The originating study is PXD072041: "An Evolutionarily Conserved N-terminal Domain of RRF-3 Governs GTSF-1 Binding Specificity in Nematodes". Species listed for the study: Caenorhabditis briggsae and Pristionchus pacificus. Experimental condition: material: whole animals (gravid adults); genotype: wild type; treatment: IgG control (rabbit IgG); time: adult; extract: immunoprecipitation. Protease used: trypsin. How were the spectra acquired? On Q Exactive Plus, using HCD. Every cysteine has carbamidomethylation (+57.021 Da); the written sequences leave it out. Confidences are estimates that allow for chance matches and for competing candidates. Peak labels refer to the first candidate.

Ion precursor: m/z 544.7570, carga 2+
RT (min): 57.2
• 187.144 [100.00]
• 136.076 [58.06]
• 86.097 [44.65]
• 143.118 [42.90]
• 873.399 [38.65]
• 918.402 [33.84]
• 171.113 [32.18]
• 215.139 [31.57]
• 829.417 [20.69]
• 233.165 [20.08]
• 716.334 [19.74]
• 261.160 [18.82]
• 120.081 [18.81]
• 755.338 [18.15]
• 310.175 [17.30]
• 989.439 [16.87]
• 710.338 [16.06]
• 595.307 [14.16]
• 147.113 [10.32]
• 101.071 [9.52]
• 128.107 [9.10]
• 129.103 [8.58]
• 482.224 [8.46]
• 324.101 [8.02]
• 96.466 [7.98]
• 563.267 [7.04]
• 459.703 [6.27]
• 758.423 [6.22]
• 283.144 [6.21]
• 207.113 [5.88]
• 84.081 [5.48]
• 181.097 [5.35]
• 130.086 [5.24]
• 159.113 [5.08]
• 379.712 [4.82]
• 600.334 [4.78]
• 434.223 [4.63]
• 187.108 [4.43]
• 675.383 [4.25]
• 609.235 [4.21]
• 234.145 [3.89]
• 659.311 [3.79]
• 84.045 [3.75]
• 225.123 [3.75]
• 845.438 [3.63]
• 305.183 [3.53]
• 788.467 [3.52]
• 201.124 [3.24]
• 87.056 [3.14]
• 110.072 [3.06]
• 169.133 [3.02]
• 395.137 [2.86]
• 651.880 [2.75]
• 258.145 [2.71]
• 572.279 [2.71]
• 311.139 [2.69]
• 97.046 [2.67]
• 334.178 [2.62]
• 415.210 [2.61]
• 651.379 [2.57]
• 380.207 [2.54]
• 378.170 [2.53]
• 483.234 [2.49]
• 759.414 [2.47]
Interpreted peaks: 147.11 -> y1, 310.18 -> y2, 482.22 -> y4, 595.31 -> y5, 755.34 -> y6, 378.17 -> y6 2+, 918.40 -> y7, 459.70 -> y7 2+, 989.44 -> y8, 171.11 -> b2, 334.18 -> b3, 129.10 -> y1-H2O, 130.09 -> y1-NH3, 143.12 -> a2, 324.10 -> int YC, 395.14 -> int AYC, 84.08 -> immonium K-NH3, 86.10 -> immonium L/I, 136.08 -> immonium Y
Potential peptides: {"VAYCLGDYK": "99%"}
Modifications: only the fixed ones | Calculated mass: 1087.5008 Da | Matched intensity: 44% | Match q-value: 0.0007 | Source protein: Rpn-2 (WBGene00106958, A0A454XI76) | Species: Pristionchus pacificus | Residues whose order the peaks leave open: G6-D7